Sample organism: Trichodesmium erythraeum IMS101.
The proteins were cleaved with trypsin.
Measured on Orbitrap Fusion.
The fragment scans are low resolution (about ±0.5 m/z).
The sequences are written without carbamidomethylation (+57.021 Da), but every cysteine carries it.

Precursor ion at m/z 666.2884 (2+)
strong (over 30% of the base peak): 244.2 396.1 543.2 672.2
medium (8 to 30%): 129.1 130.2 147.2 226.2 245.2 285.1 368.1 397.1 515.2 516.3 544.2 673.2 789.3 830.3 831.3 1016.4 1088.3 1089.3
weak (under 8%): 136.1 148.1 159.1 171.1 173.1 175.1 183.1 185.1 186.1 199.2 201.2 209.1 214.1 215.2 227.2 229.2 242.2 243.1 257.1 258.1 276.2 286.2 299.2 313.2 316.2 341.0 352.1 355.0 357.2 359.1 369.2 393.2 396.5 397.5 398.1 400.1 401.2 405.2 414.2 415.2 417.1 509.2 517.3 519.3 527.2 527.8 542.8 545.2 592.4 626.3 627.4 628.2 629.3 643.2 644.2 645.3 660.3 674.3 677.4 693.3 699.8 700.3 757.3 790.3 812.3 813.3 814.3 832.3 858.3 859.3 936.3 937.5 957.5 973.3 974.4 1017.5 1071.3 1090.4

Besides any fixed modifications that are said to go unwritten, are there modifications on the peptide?
Yes. Modification(s): cyclisation to pyroglutamate on the N-terminus.

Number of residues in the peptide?
The peptide has 10 residues.

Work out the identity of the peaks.
147.2 = y1+; 244.2 = y2+; 660.3 = y5+; 789.3 = y6+; 936.3 = y7+; 396.1 = b3+; 543.2 = b4+; 672.2 = b5+; 858.3 = b6+; 973.3 = b7+; 1088.3 = b8+; 129.1 = y1-H2O+; 226.2 = y2-H2O+; 643.2 = y5-NH3+; 1071.3 = b8-NH3+; 368.1 = a3+; 515.2 = a4+; 159.1 = Imm-W; 544.2 = b4+ M+1; 790.3 = y6+ M+1; 937.5 = y7+ M+1

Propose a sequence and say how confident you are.
(pyro)-QFHFEWDDPK, firm

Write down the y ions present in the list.
y1, y2, y5, y6 and y7.

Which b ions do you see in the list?
b3, b4, b5, b6, b7 and b8.